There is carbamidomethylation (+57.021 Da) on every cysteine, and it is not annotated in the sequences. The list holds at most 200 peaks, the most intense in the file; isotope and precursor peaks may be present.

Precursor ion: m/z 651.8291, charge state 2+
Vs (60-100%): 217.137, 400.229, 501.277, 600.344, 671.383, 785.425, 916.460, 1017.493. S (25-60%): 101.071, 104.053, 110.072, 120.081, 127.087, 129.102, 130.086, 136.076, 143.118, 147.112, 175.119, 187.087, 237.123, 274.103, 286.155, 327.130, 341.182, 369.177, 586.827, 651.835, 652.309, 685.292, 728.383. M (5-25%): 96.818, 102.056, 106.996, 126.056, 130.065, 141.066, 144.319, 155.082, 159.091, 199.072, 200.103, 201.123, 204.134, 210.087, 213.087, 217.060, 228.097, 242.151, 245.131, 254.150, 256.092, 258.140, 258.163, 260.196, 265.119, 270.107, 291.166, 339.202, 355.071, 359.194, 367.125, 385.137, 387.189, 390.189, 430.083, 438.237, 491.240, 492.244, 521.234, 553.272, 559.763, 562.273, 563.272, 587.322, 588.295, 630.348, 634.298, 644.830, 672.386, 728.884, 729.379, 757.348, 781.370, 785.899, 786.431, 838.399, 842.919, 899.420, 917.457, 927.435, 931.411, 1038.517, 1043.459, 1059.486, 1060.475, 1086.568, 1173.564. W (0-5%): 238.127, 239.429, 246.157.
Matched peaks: 175.12 (y1) | 400.23 (y3) | 501.28 (y4) | 600.34 (y5) | 671.38 (y6) | 785.43 (y7) | 916.46 (y8) | 1086.57 (y10) | 274.10 (b3) | 387.19 (b4) | 199.07 (b2-H2O) | 256.09 (b3-H2O) | 369.18 (b4-H2O) | 685.29 (b7-H2O) | 102.06 (a1) | 359.19 (a4) | 101.07 (Imm-Q) | 104.05 (Imm-M) | 672.39 (y6 iso1) | 786.43 (y7 iso1) | 917.46 (y8 iso1)
First choice: ESGLMNAVTPQR (almost certain)
Modified residues: none
Calculated mass: 1301.6398 Da
Mass error: +3.0 ppm
Matched intensity: 37%
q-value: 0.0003
Protein: Sulfite reductase [NADPH] hemoprotein beta-component (cysI, Q8X7U2)
Protein positions: 417-428
Protein's organism: Escherichia coli
Order not fixed by the main ion series: E1-S2, P10-Q11

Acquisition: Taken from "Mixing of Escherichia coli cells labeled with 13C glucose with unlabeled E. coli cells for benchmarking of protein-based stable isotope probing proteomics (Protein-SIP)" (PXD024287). Taxon: Escherichia coli. Sample details: strain: K-12; material: cell pellet; medium: M9 minimal medium with glucose. Peptides were produced with trypsin as the protease. The peptide ions were fragmented by HCD; the mass spectrometer was Q Exactive Plus.